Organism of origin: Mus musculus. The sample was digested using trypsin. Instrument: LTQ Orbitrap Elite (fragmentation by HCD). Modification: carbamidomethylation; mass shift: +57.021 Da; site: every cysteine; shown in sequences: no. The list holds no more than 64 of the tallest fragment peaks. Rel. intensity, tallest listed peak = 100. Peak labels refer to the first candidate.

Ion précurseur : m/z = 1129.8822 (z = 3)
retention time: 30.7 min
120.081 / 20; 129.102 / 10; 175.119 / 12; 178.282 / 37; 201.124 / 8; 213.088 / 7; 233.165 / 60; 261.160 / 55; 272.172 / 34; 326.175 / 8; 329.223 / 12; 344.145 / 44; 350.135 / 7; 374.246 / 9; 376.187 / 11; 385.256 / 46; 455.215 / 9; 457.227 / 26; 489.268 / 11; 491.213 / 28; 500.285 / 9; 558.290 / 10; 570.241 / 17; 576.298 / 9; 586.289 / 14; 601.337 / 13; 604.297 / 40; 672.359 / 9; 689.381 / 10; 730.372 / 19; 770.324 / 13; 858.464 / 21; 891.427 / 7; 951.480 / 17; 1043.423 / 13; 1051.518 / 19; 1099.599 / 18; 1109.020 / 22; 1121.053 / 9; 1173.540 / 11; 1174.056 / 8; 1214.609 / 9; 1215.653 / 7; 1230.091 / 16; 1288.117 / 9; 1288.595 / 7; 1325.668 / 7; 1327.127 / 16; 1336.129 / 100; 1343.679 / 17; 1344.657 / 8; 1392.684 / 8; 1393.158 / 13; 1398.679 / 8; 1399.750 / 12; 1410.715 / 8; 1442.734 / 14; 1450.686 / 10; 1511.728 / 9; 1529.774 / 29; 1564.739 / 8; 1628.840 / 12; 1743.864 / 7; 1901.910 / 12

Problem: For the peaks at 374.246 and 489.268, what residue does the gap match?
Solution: Subtraction gives 115.022, which matches the residue mass of aspartate (D) (115.027).

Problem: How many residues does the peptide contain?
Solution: The peptide is 30 residues long.

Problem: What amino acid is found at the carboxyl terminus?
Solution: Arginine, i.e. R.

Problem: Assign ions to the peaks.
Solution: 120.081: imm(F), 175.119: y_1, 213.088: PD internal, 233.165: a_2, 261.160: b_2, 272.172: y_2, 344.145: IDD internal, 374.246: b_3, 376.187: FID internal, 385.256: y_3, 455.215: PDLE internal, 457.227: IDDL internal, 489.268: b_4, 491.213: FIDD internal, 500.285: y_4, 570.241: PDLED internal, 576.298: a_5, 586.289: b_5-18, 601.337: y_5, 604.297: b_5, 730.372: y_6, 858.464: y_7, 951.480: y_17(2+), 1051.518: y_19(2+), 1099.599: y_9, 1109.020: y_20(2+), 1173.540: y_21(2+), 1230.091: y_22(2+), 1325.668: y_11-18, 1327.127: y_24-18(2+), 1336.129: y_24(2+), 1343.679: y_11, 1392.684: y_25(2+), 1442.734: y_12, 1529.774: y_13, 1628.840: y_14, 1743.864: y_15, 1901.910: y_17

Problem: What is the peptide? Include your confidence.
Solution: LFIDDLPDLEDAEGTDVSVEDQIKETDIPR - very strong

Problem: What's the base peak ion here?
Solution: The ion observed at m/z 1336.129 is y_24(2+). It represents the last 24 residues (PDLEDAEGTDVSVEDQIKETDIPR), charge 2+.

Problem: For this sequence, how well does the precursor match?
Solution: The computed m/z is 1129.8824; the error is therefore -0.2 ppm.

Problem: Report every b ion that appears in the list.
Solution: b2, b3, b4 and b5.